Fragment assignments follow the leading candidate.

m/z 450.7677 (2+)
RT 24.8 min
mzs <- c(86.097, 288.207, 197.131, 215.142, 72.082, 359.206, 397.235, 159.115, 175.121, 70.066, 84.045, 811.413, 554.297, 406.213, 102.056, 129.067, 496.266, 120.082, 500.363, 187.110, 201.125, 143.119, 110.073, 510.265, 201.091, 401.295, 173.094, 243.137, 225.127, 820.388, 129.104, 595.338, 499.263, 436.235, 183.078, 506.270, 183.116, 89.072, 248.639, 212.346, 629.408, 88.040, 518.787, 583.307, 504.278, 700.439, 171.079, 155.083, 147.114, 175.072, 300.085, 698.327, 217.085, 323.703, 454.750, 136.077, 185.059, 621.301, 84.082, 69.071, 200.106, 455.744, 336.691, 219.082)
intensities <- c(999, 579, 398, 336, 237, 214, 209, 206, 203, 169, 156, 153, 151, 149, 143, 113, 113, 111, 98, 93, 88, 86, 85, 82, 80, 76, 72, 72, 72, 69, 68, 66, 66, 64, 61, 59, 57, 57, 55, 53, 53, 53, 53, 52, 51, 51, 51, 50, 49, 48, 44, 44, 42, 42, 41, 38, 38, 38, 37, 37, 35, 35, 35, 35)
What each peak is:
175.12,y1 +R
288.21,y2 +L
401.30,y3 +I
500.36,y4 +V
629.41,y5 +E
700.44,y6 +A
201.09,b2 +EA
183.08,b2-H2O
102.06,a1
173.09,a2
72.08,V immonium
84.05,E-H2O immonium
86.10,L/I immonium
Likeliest peptide: EAAEVILR
Match confidence: 99%
Molecular formula: C39H69N11O13
Monoisotopic mass: 899.5076 Da
Precursor mass error: +14.7 ppm
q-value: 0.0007
Protein match: T-complex protein 1 subunit beta (CCT2, P78371)
Neutral mass: 899.521 Da
Stretches of unproven order: E1-A2

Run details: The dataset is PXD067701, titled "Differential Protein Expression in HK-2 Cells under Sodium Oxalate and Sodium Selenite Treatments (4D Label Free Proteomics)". The specimen is from Homo sapiens. Sample details: strain: HK-2; material: cells. The digestion used trypsin. The mass spectrometer used was Q Exactive, with HCD as the fragmentation method.